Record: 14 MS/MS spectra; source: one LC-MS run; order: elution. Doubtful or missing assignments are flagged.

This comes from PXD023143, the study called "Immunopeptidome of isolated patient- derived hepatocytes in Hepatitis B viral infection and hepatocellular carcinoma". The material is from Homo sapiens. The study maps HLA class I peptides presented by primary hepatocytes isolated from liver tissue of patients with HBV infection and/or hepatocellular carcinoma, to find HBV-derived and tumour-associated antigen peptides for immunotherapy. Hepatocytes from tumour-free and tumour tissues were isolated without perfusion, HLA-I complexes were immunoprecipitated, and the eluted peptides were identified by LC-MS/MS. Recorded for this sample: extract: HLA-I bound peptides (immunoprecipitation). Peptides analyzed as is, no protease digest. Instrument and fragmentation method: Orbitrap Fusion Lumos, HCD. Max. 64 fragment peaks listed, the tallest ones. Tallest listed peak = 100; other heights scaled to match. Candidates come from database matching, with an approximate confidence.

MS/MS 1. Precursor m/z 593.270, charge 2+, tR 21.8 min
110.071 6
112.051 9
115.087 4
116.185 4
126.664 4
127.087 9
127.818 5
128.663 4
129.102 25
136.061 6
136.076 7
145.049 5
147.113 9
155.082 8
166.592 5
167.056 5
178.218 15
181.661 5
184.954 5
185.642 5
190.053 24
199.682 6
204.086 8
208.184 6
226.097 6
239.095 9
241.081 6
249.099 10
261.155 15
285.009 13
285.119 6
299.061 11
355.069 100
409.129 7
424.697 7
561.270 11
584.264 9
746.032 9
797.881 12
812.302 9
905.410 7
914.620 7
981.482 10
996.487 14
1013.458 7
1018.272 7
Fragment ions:
- y1 +K, 147.113
- y2 +N, 261.155
- y8, 996.487
- b1 +(+42.01)-M(+15.99), 190.053
- b6, 812.302
- y1-18, 129.102
- b2-64, 241.081
- precursor-64^2+, 561.270
- precursor-18^2+, 584.264
- imm. H, 110.071
Sequence: (+42.01)-M(+15.99)DQNQHLNK (0.60)

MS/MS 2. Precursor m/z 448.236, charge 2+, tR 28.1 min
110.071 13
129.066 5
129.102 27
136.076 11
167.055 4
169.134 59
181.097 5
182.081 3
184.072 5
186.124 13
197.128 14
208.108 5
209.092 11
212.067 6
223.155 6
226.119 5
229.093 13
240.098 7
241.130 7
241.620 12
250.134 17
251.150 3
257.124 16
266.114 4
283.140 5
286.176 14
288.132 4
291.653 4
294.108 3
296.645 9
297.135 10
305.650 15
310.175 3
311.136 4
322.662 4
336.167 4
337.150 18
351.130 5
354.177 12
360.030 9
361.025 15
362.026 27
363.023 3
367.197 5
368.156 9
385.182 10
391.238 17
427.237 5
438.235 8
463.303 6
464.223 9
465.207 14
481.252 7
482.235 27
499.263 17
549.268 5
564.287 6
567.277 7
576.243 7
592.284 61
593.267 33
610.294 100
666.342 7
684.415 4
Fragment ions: no assignments
Sequence: no reliable match

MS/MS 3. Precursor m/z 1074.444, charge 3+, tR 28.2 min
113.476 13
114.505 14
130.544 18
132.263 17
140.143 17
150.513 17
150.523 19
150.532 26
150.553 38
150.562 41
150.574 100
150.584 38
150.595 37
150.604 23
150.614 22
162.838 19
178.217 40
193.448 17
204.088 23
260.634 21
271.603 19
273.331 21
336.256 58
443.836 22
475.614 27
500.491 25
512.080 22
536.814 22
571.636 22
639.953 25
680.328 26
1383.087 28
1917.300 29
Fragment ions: no assignments
Sequence: unassigned

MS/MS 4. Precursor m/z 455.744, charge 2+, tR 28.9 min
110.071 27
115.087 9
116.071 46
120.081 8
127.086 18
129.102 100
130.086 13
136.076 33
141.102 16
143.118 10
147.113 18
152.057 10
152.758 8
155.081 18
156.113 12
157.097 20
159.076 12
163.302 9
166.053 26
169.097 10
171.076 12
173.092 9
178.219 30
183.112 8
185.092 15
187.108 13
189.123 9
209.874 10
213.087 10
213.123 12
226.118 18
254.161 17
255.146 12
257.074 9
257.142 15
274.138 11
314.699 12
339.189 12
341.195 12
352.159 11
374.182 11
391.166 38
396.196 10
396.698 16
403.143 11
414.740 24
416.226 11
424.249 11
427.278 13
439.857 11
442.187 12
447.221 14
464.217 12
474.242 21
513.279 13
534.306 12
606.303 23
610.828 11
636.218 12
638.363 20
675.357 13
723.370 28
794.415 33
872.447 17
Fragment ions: no assignments
Sequence: no reliable match

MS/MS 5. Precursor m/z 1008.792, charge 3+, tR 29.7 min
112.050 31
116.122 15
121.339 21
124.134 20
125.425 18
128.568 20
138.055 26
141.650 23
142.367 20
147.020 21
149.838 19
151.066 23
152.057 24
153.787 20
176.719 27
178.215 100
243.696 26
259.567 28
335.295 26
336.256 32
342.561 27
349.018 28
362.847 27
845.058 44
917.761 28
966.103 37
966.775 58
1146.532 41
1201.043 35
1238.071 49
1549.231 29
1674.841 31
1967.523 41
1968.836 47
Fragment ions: no assignments
Sequence: unidentified

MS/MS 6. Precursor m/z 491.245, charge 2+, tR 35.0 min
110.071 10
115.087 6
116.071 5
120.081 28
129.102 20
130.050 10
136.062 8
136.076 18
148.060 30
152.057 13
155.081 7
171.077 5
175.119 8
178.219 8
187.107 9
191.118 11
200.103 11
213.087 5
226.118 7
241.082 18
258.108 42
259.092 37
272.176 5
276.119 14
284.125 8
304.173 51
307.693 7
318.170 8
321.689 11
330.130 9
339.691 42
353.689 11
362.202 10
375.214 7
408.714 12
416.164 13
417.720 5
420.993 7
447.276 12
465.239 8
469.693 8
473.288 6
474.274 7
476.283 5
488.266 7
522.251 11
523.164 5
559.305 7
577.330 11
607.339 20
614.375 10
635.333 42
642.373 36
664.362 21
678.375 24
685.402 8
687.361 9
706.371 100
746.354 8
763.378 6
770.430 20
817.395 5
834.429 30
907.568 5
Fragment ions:
- y1 +E, 148.060
- y2 +Q, 276.119
- y6, 763.378
- b3 +FAR, 375.214
- b4 +M(+15.99), 522.251
- b5 +L, 635.333
- b5^2+, 318.170
- b6 +A, 706.371
- b6^2+, 353.689
- b7 +Q, 834.429
- b7^2+, 417.720
- y1-18, 130.050
- y2-18, 258.108
- y2-17, 259.092
- y3-17, 330.130
- y6-17, 746.354
- b6-64, 642.373
- b7-64, 770.430
- b7-17, 817.395
- b7-18^2+, 408.714
- a2, 191.118
- a5, 607.339
- a6, 678.375
- AQ internal, 200.103
- ARM(+15.99)L internal, 488.266
- imm. F, 120.081
Sequence: FARM(+15.99)LAQE (0.95)

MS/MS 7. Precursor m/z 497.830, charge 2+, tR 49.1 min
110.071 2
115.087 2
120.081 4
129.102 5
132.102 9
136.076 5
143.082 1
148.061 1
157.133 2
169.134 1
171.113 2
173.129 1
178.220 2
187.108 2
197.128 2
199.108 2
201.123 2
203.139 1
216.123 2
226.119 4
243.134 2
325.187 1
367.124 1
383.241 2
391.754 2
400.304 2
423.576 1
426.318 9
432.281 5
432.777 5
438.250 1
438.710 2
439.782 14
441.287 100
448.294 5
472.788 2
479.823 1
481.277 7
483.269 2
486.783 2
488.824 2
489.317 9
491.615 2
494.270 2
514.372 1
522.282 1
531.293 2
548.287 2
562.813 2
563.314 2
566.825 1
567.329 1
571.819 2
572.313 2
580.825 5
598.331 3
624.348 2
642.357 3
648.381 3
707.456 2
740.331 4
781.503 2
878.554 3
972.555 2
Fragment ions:
- y1 +I, 132.102
- y4 +ILR, 514.372
- y7^2+ +PQR, 448.294
- b2 +VP, 197.128
- b3 +Q, 325.187
- b6 +RIL, 707.456
- b7^2+ +R, 432.281
- y6-17, 781.503
- y7-17, 878.554
- y7-17^2+, 439.782
- a2, 169.134
- precursor-18^2+, 488.824
- precursor-17^2+, 489.317
Sequence: VPQRILRI (0.90)

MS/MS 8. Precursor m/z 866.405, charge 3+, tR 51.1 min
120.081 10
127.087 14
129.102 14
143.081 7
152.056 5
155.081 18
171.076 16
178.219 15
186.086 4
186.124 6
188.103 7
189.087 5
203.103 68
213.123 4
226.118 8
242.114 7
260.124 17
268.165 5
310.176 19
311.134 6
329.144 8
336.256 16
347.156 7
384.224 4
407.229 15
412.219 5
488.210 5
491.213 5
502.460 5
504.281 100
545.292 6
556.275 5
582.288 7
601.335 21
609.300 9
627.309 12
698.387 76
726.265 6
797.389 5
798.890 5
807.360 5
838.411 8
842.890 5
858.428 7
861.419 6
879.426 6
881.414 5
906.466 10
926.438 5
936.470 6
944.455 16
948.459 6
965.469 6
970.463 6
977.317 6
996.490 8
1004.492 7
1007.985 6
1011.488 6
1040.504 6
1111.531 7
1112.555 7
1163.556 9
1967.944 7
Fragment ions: no assignments
Sequence: no reliable match

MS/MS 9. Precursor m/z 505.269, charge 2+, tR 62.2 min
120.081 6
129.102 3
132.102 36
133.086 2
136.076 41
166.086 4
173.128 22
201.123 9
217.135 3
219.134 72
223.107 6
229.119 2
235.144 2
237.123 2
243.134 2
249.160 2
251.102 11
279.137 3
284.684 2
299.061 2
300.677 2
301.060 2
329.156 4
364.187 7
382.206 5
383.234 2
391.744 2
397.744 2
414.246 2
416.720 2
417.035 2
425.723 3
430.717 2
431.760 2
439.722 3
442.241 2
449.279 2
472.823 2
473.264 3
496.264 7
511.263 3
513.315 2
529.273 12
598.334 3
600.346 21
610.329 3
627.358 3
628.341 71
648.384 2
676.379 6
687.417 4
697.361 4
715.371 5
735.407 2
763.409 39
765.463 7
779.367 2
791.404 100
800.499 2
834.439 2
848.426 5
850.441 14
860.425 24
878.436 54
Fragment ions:
- y1 +I, 132.102
- y2 +S, 219.134
- b3 +DGR, 329.156
- b4 +I, 442.241
- b5 +S, 529.273
- b6 +V, 628.341
- b7 +Y, 791.404
- b8 +S, 878.436
- b8^2+, 439.722
- y2-18, 201.123
- y3-18, 364.187
- b5-18, 511.263
- b6-18, 610.329
- b8-18, 860.425
- b8-18^2+, 430.717
- a4, 414.246
- a6, 600.346
- a7, 763.409
- a8, 850.441
- precursor-18^2+, 496.264
- YS-28 internal, 223.107
- YS internal, 251.102
- imm. Y, 136.076
Sequence: DGRISVYSI (0.95)

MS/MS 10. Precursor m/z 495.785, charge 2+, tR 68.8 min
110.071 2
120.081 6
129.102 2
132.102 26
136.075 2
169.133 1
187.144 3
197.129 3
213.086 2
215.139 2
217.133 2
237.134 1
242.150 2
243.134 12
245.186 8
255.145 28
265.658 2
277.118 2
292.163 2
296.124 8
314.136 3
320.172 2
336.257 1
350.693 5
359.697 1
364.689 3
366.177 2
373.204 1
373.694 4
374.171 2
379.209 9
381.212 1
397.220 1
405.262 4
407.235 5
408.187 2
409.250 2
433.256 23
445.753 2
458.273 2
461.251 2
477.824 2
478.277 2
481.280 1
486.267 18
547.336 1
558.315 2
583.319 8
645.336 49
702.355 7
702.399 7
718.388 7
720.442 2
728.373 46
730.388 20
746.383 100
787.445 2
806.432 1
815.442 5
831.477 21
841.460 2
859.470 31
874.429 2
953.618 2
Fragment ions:
- y1 +L, 132.102
- y2 +L, 245.186
- y5 +PDT, 558.315
- b2 +RY, 320.172
- b3 +L, 433.256
- b4^2+ +P, 265.658
- b5 +D, 645.336
- b6 +T, 746.383
- b6^2+, 373.694
- b7 +L, 859.470
- b6-18, 728.373
- b6-18^2+, 364.689
- b7-18, 841.460
- a3, 405.262
- a6, 718.388
- a7, 831.477
- TL-28 internal, 187.144
- TL-18 internal, 197.129
- PD internal, 213.086
- TL internal, 215.139
- PDT-18 internal, 296.124
- PDT internal, 314.136
- imm. Y, 136.075
Sequence: RYLPDTLL (0.90)

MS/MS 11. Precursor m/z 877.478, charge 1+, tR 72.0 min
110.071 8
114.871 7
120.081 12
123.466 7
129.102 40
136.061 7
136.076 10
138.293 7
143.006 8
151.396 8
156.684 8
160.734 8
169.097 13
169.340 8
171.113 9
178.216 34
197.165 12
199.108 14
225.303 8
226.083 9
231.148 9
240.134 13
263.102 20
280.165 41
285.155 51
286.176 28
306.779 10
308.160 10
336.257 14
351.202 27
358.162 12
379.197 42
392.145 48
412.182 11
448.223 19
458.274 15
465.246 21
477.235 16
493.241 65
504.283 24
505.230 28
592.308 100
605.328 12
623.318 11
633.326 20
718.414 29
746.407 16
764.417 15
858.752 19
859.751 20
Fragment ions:
- y3 +PAV, 286.176
- b3 +(-17.03)-QPV, 308.160
- b4 +A, 379.197
- b5 +N, 493.241
- b6 +V, 592.308
- y2-18, 171.113
- a3, 280.165
- a4, 351.202
- a5, 465.246
- VAN internal, 285.155
Sequence: (-17.03)-QPVANVPAV (0.85)

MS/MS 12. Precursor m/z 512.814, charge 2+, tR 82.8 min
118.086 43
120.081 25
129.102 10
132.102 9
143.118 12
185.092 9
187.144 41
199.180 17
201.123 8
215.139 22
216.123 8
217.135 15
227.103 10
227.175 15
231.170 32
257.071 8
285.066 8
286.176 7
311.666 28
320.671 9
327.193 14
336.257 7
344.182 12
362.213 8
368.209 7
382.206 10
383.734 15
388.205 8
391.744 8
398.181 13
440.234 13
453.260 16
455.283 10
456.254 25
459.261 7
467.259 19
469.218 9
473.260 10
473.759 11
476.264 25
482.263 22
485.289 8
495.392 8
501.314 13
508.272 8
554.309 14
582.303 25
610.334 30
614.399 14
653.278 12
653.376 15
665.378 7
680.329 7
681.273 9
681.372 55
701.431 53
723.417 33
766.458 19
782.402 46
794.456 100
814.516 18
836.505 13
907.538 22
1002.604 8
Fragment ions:
- y1 +V, 118.086
- y2 +L, 231.170
- b4, 440.234
- b6 +LG, 610.334
- b7 +A, 681.372
- b8 +L, 794.456
- b9 +L, 907.538
- a7, 653.376
- a8, 766.458
Sequence: WGPVLGALLV (0.80); or VPGWGIALLV (0.05)
Another sequence also explains some of the peaks.

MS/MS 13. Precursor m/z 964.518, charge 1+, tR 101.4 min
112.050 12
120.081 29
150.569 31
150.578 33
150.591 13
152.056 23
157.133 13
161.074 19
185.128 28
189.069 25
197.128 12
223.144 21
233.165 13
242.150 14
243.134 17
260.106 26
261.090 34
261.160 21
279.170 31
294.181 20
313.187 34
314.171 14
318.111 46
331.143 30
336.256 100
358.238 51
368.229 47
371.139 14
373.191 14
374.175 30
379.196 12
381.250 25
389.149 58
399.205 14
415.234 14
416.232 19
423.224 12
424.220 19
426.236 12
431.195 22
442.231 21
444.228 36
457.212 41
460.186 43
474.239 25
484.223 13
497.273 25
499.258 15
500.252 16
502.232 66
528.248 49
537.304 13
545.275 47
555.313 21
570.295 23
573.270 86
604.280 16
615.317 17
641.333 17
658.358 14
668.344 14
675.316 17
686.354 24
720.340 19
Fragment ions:
- y2 +FL, 279.170
- b2 +AL, 185.128
- b4 +AG, 313.187
- b5 +M, 444.228
- b6 +E, 573.270
- b7 +L, 686.354
- y2-18, 261.160
- b7-18, 668.344
- a2, 157.133
- a5, 416.232
- a6, 545.275
- a7, 658.358
- imm. F, 120.081
Sequence: ALAGMELFL (0.90)

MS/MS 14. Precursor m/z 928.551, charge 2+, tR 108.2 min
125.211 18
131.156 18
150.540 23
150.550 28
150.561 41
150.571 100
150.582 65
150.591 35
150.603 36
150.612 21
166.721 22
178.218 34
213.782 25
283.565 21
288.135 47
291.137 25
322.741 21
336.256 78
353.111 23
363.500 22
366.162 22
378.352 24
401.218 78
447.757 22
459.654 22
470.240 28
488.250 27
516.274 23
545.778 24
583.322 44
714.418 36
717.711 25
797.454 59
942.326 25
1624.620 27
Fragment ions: no assignments
Sequence: unknown